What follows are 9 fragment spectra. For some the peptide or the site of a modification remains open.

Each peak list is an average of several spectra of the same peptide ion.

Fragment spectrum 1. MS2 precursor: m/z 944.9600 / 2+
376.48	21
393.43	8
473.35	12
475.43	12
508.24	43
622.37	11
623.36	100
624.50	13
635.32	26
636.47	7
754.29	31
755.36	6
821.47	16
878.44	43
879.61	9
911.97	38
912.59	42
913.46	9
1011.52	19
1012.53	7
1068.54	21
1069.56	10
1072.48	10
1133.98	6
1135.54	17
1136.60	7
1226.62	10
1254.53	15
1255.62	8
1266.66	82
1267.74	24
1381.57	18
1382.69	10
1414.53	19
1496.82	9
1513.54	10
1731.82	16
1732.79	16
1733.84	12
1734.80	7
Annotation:
y3 +C[Carbamidomethyl]VK[TMT6plex]	635.32
y4 +W	821.47
y5 +G	878.44
y7 +WA	1135.54
y8 +M	1266.66
y9 +D	1381.57
y10 +D	1496.82
b2 +[TMT6plex]-YD	508.24
b3 +D	623.36
b4 +M	754.29
b6 +WA	1011.52
b7 +G	1068.54
b8 +W	1254.53
b9 +C[Carbamidomethyl]	1414.53
b10 +V	1513.54
y2 or y6++	475.43
b3 13C	624.50
y3 13C	636.47
b4 13C	755.36
y5 13C	879.61
b6 13C	1012.53
b7 13C	1069.56
y7 13C	1136.60
b8 13C	1255.62
y8 13C	1267.74
y9 13C	1382.69
Plausible peptides:
* [TMT6plex]-YDDMWAGWC[Carbamidomethyl]VK[TMT6plex] (99%)
Intensity explained: 73%; Bonds covered: 9 of 10; Organism: Zea mays

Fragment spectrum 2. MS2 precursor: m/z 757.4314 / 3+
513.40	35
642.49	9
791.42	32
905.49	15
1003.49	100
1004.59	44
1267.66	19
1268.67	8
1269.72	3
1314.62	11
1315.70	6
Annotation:
y2 +HK[TMT6plex]	513.40
y10	1267.66
b5	791.42
b7 +IV	1003.49
b10 +PVD	1314.62
b7 13C	1004.59
y10 13C	1268.67
b10 13C	1315.70
Plausible peptides:
* [TMT6plex]-GLDFEIVPVDLTTGAHK[TMT6plex] (90%)
Intensity explained: 90%; Bonds covered: 4 of 16; Organism: Zea mays

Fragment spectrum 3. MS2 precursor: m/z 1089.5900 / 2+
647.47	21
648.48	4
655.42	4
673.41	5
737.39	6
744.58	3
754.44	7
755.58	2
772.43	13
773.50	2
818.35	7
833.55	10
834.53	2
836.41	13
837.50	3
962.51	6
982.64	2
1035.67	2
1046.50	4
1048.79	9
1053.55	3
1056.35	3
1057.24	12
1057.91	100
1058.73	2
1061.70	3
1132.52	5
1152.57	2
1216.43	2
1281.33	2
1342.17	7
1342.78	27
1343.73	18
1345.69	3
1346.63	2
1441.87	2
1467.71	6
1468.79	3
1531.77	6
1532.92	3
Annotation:
y4	647.47
y6 +GE	833.55
y7 +E	962.51
y8 +V	1061.70
y9 +A	1132.52
y11 +PL	1342.78
y12 +V	1441.87
y13++ +T	772.43
b5	737.39
b6 +V	836.41
b8 +PL	1046.50
b11 +AVE	1345.69
b13 +GE	1531.77
b6-H2O	818.35
y4 13C	648.48
y6 13C	834.53
b6 13C	837.50
y11 13C	1343.73
b11 13C	1346.63
b13 13C	1532.92
Plausible peptides:
* [TMT6plex]-TM[Oxidation]ASTVPLAVEGEPSSK[TMT6plex] (99%)
Intensity explained: 47%; Bonds covered: 8 of 16; Organism: Zea mays

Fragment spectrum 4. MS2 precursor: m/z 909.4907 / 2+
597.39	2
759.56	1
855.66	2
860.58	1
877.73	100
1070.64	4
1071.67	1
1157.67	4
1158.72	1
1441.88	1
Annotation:
y8	860.58
y10 +PL	1070.64
y11 +S	1157.67
y14 +GNI	1441.88
y10 13C	1071.67
y11 13C	1158.72
Plausible peptides:
* [TMT6plex]-M[Oxidation]GNISPLTGTQGQIR (90%)
Intensity explained: 11%; Bonds covered: 4 of 14; Organism: Zea mays

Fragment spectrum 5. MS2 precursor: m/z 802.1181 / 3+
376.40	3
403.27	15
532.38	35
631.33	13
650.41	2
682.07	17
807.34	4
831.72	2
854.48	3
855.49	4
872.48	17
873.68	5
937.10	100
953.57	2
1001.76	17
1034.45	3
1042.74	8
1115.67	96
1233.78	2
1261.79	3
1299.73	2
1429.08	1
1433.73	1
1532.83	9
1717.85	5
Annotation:
y3 +DIR	403.27
y4 +E	532.38
y5 +V	631.33
y7 +QL	872.48
y9 +AV	1042.74
y11 +QE	1299.73
y11++	650.41
b6	807.34
b10	1233.78
b11++ +E	682.07
b12 +A	1433.73
b13 +V	1532.83
b16++ +QLV	937.10
b17++ +E	1001.76
b19++ +DI	1115.67
y7-H2O	854.48
y7-NH3	855.49
y8-H2O	953.57
Plausible peptides:
* [TMT6plex]-GLPPNVGLQQEAVQLVEDIR (90%)
Intensity explained: 94%; Bonds covered: 10 of 19

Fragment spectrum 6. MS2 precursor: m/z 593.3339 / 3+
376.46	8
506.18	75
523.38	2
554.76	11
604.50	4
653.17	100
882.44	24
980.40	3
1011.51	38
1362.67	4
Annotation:
y8	882.44
b7	1011.51
b7++	506.18
b9++ +MY	653.17
b10 +G	1362.67
y11-H2O++	604.50
Plausible peptides:
* [TMT6plex]-IPIPVFDMYGIGAR (60%)

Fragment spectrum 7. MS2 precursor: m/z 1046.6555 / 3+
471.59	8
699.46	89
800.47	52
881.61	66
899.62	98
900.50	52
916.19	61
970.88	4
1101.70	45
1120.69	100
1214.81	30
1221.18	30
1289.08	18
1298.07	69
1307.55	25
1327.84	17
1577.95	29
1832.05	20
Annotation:
y6	1101.70
y7 +L	1214.81
y8 +L	1327.84
y10 +SY	1577.95
y13++ +GPV	916.19
y17++	1120.69
b3 +[TMT6plex]-ALG	471.59
b5 +ID	699.46
b6 +T	800.47
b7 +V	899.62
b11	1307.55
b21++	1298.07
y5-H2O	970.88
b7-H2O	881.61
b21-H2O++	1289.08
b7 13C	900.50
Plausible peptides:
* [TMT6plex]-ALGIDTVPVLVGPVSYLLLSK[TMT6plex]PAK[TMT6plex] (90%)
Intensity explained: 94%; Bonds covered: 10 of 23

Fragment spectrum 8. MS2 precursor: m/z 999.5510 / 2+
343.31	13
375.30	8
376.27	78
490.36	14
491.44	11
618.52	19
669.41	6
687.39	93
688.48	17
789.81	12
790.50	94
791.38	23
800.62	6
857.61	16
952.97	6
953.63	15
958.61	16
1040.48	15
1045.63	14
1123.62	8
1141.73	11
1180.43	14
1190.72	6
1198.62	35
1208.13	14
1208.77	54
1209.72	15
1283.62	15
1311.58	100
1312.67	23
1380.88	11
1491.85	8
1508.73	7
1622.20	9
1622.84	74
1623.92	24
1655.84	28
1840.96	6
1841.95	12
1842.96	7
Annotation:
y1 +K[TMT6plex]	376.27
y4 +PVD	687.39
y5 +L	800.62
y6 +G	857.61
y7 +T	958.61
y8 +S	1045.63
y9 +Y	1208.77
y11 +GD	1380.88
y12 +Q	1508.73
y13 +F	1655.84
b1 +[TMT6plex]-I	343.31
b2 +F	490.36
b3 +Q	618.52
b5 +GD	790.50
b6 +Y	953.63
b7 +S	1040.48
b8 +T	1141.73
b9 +G	1198.62
b10 +L	1311.58
b13 +PVD	1622.84
y4-H2O	669.41
y9-H2O	1190.72
y12-NH3	1491.85
b8-H2O	1123.62
a10	1283.62
y4 13C	688.48
b5 13C	791.38
y9 13C	1209.72
b10 13C	1312.67
b13 13C	1623.92
Plausible peptides:
* [TMT6plex]-IFQGDYSTGLPVDK[TMT6plex] (99%)
Intensity explained: 90%; Bonds covered: 10 of 13

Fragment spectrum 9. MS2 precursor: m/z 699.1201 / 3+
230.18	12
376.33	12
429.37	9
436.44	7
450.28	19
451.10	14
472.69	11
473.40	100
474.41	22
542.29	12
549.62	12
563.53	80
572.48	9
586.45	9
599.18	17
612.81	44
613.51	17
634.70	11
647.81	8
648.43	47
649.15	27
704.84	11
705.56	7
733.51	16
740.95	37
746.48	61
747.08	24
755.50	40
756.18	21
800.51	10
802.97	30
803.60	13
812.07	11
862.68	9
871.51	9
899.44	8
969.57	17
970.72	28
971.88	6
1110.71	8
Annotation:
y1 +K[TMT6plex]	376.33
y2 +P	473.40
y3 +I	586.45
y5 +IT	800.51
y6 +A	871.51
y6++	436.44
y7 +V	970.72
y12++	862.68
b3 +[TMT6plex]-AAG	429.37
b4 +I	542.29
b5++ +K[TMT6plex]	450.28
b7++ +PE	563.53
b8++ +V	612.81
b9++ +A	648.43
b10++ +I	704.84
b11++ +T	755.50
b12++ +I	812.07
b11-H2O++	746.48
b12-H2O++	802.97
y9++ or y13+++	599.18
y2 13C	474.41
y7 13C	971.88
Plausible peptides:
* [TMT6plex]-AAGIK[TMT6plex]PEVAITIPK[TMT6plex] (99%)
Intensity explained: 69%; Bonds covered: 11 of 13

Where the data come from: Sample origin: Zea mays. Fragmentation: CID. Fragment m/z values are accurate only to about 0.5.